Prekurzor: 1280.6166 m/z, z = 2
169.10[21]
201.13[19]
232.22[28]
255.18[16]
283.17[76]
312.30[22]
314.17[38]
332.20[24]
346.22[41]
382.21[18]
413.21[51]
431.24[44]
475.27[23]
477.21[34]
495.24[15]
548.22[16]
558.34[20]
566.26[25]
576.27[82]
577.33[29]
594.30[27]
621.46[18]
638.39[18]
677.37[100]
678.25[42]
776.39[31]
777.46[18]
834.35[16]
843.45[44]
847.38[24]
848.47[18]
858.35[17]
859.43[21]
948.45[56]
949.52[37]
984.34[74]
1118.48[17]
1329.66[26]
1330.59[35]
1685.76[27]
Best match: VTETYPANPNGSPNGITAVTTENGR (99%)
PTMs: none
Molecular formula: C107H170N32O41
Error: -0.6 ppm
Share of listed intensity explained: 69%
Cleavages seen: 13 of 24
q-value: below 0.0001
Fragment annotation: 232.22 -> y2 | 346.22 -> y3 | 475.27 -> y4 | 576.27 -> y5 | 677.37 -> y6 | 776.39 -> y7 | 847.38 -> y8 | 948.45 -> y9 | 1118.48 -> y11 | 1329.66 -> y13 | 984.34 -> y20++ | 201.13 -> b2 | 431.24 -> b4 | 594.30 -> b5 | 558.34 -> y5-H2O | 312.30 -> b3-H2O | 413.21 -> b4-H2O | 858.35 -> b8-H2O | 859.43 -> b8-NH3 | 566.26 -> a5 | 1685.76 -> a17 | 577.33 -> y5 isotope | 678.25 -> y6 isotope | 777.46 -> y7 isotope | 949.52 -> y9 isotope

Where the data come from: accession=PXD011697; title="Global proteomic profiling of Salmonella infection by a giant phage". The sample: organism: Salmonella enterica serovar Typhimurium; material: cells; medium: M9CA medium with glucose. The protein sample was treated with trypsin for digestion. Instrument: Orbitrap Fusion Lumos. Fragment masses are of low resolution, good to about 0.5 m/z.